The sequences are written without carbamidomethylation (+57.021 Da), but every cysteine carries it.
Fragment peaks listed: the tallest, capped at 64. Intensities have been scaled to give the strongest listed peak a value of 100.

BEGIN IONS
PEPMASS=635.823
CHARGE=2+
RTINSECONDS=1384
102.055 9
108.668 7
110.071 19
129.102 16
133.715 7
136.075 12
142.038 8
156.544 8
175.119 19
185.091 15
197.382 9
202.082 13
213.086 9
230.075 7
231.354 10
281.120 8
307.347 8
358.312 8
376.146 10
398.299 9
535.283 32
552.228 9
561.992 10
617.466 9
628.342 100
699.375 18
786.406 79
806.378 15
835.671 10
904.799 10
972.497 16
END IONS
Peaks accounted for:
  175.119 y1
  628.342 y6
  699.375 y7
  786.406 y8
  972.497 y10
  535.283 y11^2+
  202.082 b2
  281.120 b3-H2O
  185.091 internal SP
Sequence: NSPSVSAPSTPAR (confidence 99%)
Modifications: none
Elemental formula: C52H87N17O20
Theoretical neutral mass: 1269.6313 Da
Backbone bonds with an ion: 6 of 12
Species: Toxoplasma gondii
Measured neutral mass: 1269.631 Da

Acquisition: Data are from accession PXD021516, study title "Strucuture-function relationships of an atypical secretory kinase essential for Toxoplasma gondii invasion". The sample was prepared from Toxoplasma gondii GT1. The peptides come from proteins digested with trypsin. The experiment used Q Exactive Plus as its mass spectrometer.